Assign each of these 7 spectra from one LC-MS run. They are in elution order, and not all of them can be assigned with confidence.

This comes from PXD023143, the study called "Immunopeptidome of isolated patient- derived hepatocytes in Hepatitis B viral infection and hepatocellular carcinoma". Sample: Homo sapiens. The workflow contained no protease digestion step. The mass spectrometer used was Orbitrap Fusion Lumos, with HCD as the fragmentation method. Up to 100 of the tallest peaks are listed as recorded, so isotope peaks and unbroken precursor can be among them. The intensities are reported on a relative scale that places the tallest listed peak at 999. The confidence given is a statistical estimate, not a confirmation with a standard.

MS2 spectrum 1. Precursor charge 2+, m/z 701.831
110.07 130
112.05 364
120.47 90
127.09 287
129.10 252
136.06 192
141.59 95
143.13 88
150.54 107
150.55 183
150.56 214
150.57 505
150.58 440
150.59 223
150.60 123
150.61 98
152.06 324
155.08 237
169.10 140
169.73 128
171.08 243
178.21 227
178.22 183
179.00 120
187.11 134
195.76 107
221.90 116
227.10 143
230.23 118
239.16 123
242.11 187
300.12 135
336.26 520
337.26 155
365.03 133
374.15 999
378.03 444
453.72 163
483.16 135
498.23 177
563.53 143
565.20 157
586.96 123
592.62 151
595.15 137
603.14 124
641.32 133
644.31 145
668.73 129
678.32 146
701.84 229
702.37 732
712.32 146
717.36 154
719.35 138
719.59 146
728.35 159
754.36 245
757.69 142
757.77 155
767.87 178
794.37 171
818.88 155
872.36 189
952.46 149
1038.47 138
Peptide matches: unassigned

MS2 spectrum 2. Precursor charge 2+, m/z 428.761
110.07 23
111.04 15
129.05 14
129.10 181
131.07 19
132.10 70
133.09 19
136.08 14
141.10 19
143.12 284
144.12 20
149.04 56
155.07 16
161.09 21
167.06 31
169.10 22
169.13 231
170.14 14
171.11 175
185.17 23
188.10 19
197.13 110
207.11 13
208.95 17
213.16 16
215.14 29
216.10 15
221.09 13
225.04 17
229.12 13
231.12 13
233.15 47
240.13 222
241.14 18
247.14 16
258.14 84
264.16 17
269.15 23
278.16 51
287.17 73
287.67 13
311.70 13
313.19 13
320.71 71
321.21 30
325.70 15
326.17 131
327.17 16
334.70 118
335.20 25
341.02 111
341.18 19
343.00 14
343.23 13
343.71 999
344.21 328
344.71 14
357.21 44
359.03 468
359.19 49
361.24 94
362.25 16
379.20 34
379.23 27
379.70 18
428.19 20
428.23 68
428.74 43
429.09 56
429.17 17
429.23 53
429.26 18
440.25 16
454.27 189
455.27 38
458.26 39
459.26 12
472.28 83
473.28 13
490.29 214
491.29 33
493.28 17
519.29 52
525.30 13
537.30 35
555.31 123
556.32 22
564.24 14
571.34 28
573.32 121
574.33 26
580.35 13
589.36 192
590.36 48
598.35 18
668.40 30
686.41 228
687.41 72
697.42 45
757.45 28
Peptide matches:
1. VAPVEKTI, 0.98
Bonds covered: 7 of 7
Explained peaks:
- 132.10: y1+ +I
- 233.15: y2+ +T
- 361.24: y3+ +K
- 490.29: y4+ +E
- 589.36: y5+ +V
- 686.41: y6+ +P
- 343.71: y6++
- 757.45: y7+ +A
- 379.23: y7++
- 171.11: b2+ +VA
- 215.14: y2-H2O+
- 343.23: y3-H2O+
- 472.28: y4-H2O+
- 571.34: y5-H2O+
- 668.40: y6-H2O+
- 334.70: y6-H2O++
- 143.12: a2+
- 141.10: AP-CO internal
- 169.10: AP internal
- 169.13: PV-CO internal
- 197.13: PV internal
- 229.12: VE internal
- 240.13: EK-H2O internal
- 258.14: EK internal
- 326.17: PVE internal
- 341.18: EKT-H2O internal
- 357.21: VEK internal
- 359.19: EKT internal
- 454.27: PVEK internal
- 458.26: VEKT internal
- 555.31: PVEKT internal
- 144.12: a2+ 13C
- 170.14: PV-CO internal 13C
- 241.14: EK-H2O internal 13C
- 327.17: PVE internal 13C
- 335.20: y6-H2O++ 13C
- 344.21: y6++ 13C
- 344.71: y6++ 13C2
- 362.25: y3+ 13C
- 455.27: PVEK internal 13C
- 459.26: VEKT internal 13C
- 473.28: y4-H2O+ 13C
- 491.29: y4+ 13C
- 556.32: PVEKT internal 13C
- 590.36: y5+ 13C
- 687.41: y6+ 13C

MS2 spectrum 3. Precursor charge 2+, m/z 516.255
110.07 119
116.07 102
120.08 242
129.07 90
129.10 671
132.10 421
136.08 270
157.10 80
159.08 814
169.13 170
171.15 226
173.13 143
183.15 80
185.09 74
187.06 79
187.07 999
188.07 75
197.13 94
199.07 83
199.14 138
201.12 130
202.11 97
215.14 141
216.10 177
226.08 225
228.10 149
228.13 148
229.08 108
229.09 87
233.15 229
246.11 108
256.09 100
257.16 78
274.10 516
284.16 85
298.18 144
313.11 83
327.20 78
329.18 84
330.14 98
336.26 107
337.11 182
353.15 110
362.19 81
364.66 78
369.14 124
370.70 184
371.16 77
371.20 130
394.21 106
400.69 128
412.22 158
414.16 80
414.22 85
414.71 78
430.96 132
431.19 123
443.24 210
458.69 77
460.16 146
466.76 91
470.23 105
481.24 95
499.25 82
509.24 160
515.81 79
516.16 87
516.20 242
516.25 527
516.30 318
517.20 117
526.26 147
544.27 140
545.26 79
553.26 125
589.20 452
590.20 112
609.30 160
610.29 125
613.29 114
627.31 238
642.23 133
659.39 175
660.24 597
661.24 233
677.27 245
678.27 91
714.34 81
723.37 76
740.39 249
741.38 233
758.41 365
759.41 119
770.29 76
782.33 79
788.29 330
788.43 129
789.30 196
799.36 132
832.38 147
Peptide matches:
1. DASPVTNNTI, 0.95
Bonds covered: 6 of 9
Explained peaks:
- 132.10: y1+ +I
- 233.15: y2+ +T
- 758.41: y7+
- 187.07: b2+ +DA
- 274.10: b3+ +S
- 371.16: b4+ +P
- 470.23: b5+ +V
- 799.36: b8+ +TNN
- 215.14: y2-H2O+
- 329.18: y3-H2O+
- 544.27: y5-H2O+
- 545.26: y5-NH3+
- 740.39: y7-H2O+
- 741.38: y7-NH3+
- 256.09: b3-H2O+
- 353.15: b4-H2O+
- 553.26: b6-H2O+
- 782.33: b8-NH3+
- 159.08: a2+
- 246.11: a3+
- 284.16: SPV internal
- 298.18: PVT internal
- 330.14: TNN internal
- 412.22: PVTN internal
- 431.19: TNNT internal
- 526.26: PVTNN internal
- 627.31: PVTNNT internal
- 188.07: b2+ 13C
- 759.41: y7+ 13C

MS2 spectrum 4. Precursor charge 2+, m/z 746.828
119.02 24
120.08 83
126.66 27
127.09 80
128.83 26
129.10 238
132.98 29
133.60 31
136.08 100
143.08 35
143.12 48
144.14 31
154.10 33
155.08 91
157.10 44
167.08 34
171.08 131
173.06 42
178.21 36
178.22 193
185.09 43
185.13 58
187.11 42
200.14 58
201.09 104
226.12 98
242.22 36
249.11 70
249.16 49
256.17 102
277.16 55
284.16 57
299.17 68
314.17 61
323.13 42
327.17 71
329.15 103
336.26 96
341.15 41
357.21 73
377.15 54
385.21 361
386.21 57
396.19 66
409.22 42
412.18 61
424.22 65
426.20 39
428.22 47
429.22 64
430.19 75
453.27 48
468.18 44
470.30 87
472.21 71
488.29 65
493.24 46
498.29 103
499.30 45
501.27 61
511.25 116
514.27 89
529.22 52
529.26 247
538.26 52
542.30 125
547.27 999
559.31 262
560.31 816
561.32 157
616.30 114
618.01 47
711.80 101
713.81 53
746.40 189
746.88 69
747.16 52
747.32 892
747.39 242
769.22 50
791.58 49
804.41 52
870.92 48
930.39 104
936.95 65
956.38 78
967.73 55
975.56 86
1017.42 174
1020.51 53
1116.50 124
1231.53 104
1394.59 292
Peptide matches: unidentified

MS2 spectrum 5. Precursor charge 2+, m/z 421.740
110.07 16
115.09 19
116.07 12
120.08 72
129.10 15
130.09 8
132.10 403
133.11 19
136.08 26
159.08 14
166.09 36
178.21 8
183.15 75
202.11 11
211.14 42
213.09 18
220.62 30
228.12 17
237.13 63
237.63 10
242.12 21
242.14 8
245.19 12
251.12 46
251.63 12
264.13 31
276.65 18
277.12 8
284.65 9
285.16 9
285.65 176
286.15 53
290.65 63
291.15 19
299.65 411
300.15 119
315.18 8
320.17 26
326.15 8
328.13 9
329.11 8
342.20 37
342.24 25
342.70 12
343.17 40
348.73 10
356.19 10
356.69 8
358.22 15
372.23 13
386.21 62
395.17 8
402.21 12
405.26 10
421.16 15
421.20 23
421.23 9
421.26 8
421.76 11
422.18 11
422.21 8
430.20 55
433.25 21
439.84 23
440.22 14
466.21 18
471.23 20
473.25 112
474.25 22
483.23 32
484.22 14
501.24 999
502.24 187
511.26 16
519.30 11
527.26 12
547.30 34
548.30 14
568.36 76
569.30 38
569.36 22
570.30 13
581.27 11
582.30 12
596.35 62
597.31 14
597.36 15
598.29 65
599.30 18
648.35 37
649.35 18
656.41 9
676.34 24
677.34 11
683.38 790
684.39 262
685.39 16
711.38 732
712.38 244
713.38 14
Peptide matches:
1. DARSAPLI, 0.85
Bonds covered: 6 of 7
Explained peaks:
- 132.10: y1+ +I
- 245.19: y2+ +L
- 342.24: y3+ +P
- 656.41: y6+ +RSA
- 343.17: b3+ +DAR
- 430.20: b4+ +S
- 501.24: b5+ +A
- 251.12: b5++
- 598.29: b6+ +P
- 299.65: b6++
- 711.38: b7+ +L
- 356.19: b7++
- 326.15: b3-NH3+
- 483.23: b5-H2O+
- 484.22: b5-NH3+
- 242.12: b5-H2O++
- 581.27: b6-NH3+
- 290.65: b6-H2O++
- 159.08: a2+
- 315.18: a3+
- 402.21: a4+
- 473.25: a5+
- 683.38: a7+
- 183.15: PL-CO internal
- 211.14: PL internal
- 386.21: ARSA internal
- 133.11: y1+ 13C
- 251.63: b5++ 13C
- 291.15: b6-H2O++ 13C
- 300.15: b6++ 13C
- 356.69: b7++ 13C
- 474.25: a5+ 13C
- 502.24: b5+ 13C
- 599.30: b6+ 13C
- 684.39: a7+ 13C
- 685.39: a7+ 13C2
- 712.38: b7+ 13C
- 713.38: b7+ 13C2

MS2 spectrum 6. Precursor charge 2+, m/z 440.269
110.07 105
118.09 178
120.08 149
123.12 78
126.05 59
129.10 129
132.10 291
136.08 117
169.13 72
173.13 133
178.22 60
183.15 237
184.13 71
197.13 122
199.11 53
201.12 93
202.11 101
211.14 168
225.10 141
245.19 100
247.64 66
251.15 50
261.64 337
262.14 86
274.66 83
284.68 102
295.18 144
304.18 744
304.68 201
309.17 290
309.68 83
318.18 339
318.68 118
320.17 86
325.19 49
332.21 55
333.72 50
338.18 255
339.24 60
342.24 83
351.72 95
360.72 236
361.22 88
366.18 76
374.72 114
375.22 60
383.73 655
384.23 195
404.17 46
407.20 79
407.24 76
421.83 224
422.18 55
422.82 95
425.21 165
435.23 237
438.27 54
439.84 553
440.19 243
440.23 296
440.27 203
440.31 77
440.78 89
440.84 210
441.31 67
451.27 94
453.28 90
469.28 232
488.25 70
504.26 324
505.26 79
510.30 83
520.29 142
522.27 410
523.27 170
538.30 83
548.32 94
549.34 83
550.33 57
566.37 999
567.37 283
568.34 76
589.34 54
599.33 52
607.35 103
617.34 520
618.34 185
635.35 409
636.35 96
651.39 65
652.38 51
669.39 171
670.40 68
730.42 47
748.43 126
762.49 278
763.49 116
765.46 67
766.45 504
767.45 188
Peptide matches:
1. LPTVHSII, 0.95
Bonds covered: 7 of 7
Explained peaks:
- 132.10: y1+ +I
- 245.19: y2+ +I
- 469.28: y4+ +HS
- 568.34: y5+ +V
- 669.39: y6+ +T
- 766.45: y7+ +P
- 383.73: y7++
- 211.14: b2+ +LP
- 548.32: b5+ +TVH
- 274.66: b5++
- 635.35: b6+ +S
- 318.18: b6++
- 748.43: b7+ +I
- 374.72: b7++
- 451.27: y4-H2O+
- 651.39: y6-H2O+
- 617.34: b6-H2O+
- 309.17: b6-H2O++
- 730.42: b7-H2O+
- 183.15: a2+
- 607.35: a6+
- 440.27: p++
- 320.17: TVH-H2O internal
- 338.18: TVH internal
- 425.21: TVHS internal
- 435.23: PTVH internal
- 522.27: PTVHS internal
- 110.07: immonium H
- 309.68: b6-H2O++ 13C
- 318.68: b6++ 13C
- 375.22: b7++ 13C
- 384.23: y7++ 13C
- 523.27: PTVHS internal 13C
- 618.34: b6-H2O+ 13C
- 636.35: b6+ 13C
- 670.40: y6+ 13C
- 767.45: y7+ 13C

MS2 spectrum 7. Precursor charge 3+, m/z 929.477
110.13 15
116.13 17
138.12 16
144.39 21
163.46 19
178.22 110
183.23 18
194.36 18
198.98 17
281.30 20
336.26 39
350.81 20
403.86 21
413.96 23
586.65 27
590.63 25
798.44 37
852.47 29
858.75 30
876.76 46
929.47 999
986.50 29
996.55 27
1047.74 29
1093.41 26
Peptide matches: unknown